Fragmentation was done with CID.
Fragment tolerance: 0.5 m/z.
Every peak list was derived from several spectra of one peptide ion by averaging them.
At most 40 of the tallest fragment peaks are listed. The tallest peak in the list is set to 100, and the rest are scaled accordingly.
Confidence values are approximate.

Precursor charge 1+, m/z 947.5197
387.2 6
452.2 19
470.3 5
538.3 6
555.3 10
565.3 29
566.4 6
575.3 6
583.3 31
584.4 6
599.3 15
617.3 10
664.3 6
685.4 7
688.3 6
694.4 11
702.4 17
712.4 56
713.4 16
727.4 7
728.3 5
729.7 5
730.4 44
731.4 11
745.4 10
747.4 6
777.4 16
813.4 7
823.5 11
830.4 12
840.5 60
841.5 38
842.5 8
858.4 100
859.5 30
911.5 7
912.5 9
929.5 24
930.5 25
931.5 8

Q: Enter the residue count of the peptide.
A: 9 residues long.

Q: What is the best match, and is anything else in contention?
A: LGLGLEFQA
Probability correct: 95%

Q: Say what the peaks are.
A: {"y7": 777.4, "b6": 583.3, "b7 +F": 730.4, "b8 +Q": 858.4, "b6-H2O": 565.3, "b7-H2O": 712.4, "b8-H2O": 840.5, "a6": 555.3, "a7": 702.4, "a8": 830.4, "p-H2O": 929.5, "p-NH3": 930.5, "b6-H2O 13C": 566.4, "b6 13C": 584.4, "b7-H2O 13C": 713.4, "b7 13C": 731.4, "b8-H2O 13C": 841.5, "b8 13C": 859.5}

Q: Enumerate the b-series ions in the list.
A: b6, b7 and b8.